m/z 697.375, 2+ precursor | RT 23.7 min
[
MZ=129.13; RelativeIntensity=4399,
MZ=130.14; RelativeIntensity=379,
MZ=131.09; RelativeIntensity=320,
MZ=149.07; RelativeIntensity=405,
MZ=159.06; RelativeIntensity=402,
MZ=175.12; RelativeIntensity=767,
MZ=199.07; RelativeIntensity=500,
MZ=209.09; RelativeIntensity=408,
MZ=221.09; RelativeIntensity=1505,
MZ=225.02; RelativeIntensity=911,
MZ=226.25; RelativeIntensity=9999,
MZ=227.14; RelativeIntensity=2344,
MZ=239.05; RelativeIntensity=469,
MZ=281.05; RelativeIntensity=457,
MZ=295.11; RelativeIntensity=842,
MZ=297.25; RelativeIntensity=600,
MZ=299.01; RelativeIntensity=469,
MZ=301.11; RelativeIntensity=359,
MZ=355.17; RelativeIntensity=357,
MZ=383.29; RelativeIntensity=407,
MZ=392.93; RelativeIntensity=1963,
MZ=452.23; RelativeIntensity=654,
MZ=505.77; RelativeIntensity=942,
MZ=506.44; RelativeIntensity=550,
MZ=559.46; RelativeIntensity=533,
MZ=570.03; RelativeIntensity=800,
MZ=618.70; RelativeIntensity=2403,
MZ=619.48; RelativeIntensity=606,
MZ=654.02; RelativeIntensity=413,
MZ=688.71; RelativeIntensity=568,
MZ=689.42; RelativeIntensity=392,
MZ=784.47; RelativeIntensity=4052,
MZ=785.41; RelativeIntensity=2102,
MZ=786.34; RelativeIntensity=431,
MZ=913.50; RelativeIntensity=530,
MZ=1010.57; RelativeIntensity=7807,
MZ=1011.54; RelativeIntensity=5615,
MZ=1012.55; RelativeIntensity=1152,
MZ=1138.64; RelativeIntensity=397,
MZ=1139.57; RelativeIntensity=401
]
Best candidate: SAPKPEPGAPLSSR
How sure: 99%
Alternatives: n/a
Chemical formula: C60H100N18O20
Calculated monoisotopic mass: 1392.7361 Da
Backbone bonds with an ion: 8 of 13
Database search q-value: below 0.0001
Protein: Homotrimeric NAD(P)H:flavin mononucleotide oxidoreductase (MSMEG_3955, A0QZA6)
Protein positions: 197-210
Precursor neutral mass: 1392.735 Da
What each peak is: [(159.06, "b2"), (175.12, "y1"), (392.93, "y8++"), (505.77, "y10++"), (559.46, "y5"), (570.03, "y11++"), (618.70, "y12++"), (654.02, "y13++"), (689.42, "b7-H2O"), (784.47, "y8"), (785.41, "y8 M+1"), (913.50, "y9"), (1010.57, "y10"), (1011.54, "y10 M+1"), (1138.64, "y11")]

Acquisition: Species: Mycolicibacterium smegmatis. Proteins were cut into peptides with trypsin. Instrument: Orbitrap Fusion. Fragment masses are of low resolution, good to about 0.5 m/z.